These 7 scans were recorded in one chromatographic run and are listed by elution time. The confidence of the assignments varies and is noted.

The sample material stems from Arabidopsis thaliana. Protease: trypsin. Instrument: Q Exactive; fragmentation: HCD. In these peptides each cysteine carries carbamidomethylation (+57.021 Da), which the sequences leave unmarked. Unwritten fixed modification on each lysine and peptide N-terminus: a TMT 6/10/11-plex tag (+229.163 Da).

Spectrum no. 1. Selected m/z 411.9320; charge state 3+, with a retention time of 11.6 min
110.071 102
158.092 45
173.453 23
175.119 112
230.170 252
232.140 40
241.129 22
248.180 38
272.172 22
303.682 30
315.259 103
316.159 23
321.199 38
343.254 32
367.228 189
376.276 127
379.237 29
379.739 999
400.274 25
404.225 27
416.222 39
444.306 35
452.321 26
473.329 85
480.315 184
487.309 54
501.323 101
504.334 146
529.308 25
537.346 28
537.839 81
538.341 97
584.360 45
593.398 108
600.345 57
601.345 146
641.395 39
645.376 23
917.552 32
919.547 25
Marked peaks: none
Likeliest peptide: unidentified
Neutral mass: 1232.774 Da

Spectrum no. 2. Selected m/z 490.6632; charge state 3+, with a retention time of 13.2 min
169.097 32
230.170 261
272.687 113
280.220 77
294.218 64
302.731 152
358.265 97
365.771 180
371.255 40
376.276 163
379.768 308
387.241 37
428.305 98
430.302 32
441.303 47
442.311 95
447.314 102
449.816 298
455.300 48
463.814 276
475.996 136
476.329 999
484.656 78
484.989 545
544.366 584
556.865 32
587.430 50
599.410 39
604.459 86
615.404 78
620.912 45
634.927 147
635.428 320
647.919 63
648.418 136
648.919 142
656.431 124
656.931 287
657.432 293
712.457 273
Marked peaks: none
Likeliest peptide: unknown
Neutral mass: 1468.968 Da

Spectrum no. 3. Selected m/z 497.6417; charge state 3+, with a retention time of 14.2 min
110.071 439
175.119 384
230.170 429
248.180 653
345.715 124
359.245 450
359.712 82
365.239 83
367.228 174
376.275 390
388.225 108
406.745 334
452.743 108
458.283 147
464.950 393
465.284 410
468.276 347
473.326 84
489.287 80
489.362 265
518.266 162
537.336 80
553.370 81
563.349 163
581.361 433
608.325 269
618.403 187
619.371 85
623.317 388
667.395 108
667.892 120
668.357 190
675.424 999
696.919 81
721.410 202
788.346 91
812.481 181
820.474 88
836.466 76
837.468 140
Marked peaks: none
Likeliest peptide: unidentified
Neutral mass: 1489.903 Da

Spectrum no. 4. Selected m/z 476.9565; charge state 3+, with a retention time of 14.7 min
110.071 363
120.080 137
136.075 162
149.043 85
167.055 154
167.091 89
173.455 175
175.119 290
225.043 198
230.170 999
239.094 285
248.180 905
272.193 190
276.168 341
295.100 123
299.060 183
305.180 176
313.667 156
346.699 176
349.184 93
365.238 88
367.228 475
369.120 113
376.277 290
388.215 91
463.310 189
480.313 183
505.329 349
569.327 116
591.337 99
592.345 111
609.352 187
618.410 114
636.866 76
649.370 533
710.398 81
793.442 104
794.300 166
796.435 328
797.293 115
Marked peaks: 110.071 [imm. H], 175.119 [y(1)], 230.170 [intact tag], 276.168 [y(2)], 367.228 [b(1)], 793.442 [y(4)], 796.435 [b(5)]
Likeliest peptide: HGLVCKTR
P(correct): 0.60
Other possibilities: other (0.40)
Neutral mass: 1427.848 Da

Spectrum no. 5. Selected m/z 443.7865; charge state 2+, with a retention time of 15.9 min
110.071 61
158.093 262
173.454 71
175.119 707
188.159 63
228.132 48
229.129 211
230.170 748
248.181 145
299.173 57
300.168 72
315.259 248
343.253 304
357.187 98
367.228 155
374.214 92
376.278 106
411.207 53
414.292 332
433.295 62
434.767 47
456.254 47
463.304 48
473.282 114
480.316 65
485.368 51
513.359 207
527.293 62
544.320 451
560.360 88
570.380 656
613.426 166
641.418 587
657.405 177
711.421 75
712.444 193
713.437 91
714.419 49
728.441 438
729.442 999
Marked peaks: 158.093 [y(1)-NH3], 175.119 [y(1)], 228.132 [internal AVG], 229.129 [y(2)-NH3], 230.170 [intact tag], 299.173 [internal AVGA], 300.168 [y(3)-NH3], 315.259 [a(1)], 343.253 [b(1)], 357.187 [y(4)-NH3], 374.214 [y(4)], 414.292 [b(2)], 456.254 [y(5)-NH3], 473.282 [y(5)], 485.368 [a(3)], 513.359 [b(3)], 527.293 [y(6)-NH3], 544.320 [y(6)], 570.380 [b(4)], 613.426 [a(5)], 641.418 [b(5)]
Likeliest peptide: IAVGAAR
P(correct): 0.95
Calculated mass: 885.5599 Da | Explained intensity: 65% | Bonds covered: 6 of 6 | Neutral mass: 885.558 Da | Order not shown by the fragments: none

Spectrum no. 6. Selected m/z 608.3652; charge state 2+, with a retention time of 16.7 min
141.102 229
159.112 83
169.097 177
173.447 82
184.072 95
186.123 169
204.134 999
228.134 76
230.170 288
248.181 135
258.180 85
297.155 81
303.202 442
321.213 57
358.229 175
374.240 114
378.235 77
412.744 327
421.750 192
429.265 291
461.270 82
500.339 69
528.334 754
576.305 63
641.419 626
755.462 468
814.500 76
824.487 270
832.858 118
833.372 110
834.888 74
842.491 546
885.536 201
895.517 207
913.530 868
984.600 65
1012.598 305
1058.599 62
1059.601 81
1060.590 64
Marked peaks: none
Likeliest peptide: none found
Neutral mass: 1214.716 Da

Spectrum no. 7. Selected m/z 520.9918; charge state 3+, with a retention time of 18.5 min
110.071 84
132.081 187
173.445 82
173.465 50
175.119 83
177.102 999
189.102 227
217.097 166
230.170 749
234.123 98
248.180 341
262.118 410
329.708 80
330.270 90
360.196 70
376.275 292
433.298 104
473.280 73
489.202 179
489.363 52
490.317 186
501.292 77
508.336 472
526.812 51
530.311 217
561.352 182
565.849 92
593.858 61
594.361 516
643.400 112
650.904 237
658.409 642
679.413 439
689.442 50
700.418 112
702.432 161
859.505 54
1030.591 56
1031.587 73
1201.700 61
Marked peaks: none
Likeliest peptide: none found
Neutral mass: 1559.954 Da